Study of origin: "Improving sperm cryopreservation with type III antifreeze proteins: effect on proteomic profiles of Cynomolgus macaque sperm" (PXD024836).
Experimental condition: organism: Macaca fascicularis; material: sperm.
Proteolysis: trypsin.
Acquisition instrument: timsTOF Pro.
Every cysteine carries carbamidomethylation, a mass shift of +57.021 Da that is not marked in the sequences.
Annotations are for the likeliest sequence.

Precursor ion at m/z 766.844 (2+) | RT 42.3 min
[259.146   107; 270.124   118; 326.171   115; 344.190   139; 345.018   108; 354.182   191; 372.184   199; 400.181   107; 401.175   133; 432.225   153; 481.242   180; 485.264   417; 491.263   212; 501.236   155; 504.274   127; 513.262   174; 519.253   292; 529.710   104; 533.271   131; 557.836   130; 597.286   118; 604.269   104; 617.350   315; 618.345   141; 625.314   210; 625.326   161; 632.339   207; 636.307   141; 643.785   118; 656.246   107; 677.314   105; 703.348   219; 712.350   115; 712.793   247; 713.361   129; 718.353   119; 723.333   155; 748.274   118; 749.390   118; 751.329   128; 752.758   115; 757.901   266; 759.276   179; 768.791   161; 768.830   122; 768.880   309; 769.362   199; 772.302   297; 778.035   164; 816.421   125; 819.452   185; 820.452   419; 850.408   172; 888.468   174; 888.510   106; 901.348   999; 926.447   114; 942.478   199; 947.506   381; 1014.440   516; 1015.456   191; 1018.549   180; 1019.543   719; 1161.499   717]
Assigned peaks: 772.302 = y6, 901.348 = y7 +E, 1014.440 = y8 +I, 1161.499 = y9 +F, 723.333 = y13++, 372.184 = b5, 519.253 = b6 +F, 632.339 = b7 +I, 354.182 = b5-H2O, 501.236 = b6-H2O, 344.190 = a5
Ranked matches:
* SAGGVFIEMDSYEK, 0.90
Molecular formula: C67H101N15O24S | Share of listed intensity explained: 29% | Bonds covered: 5 of 13 | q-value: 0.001 | Neutral mass: 1531.673 Da | Order not fixed by the main ion series: A2-V5, M9-K14
Probably mixed in: IDGNIAQTTLDITR, charge 2, m/z 765.90; its peaks: 400.181 = b4, 504.274 = y4, 513.262 = b5, 819.452 = y7, 947.506 = y8, 1018.549 = y9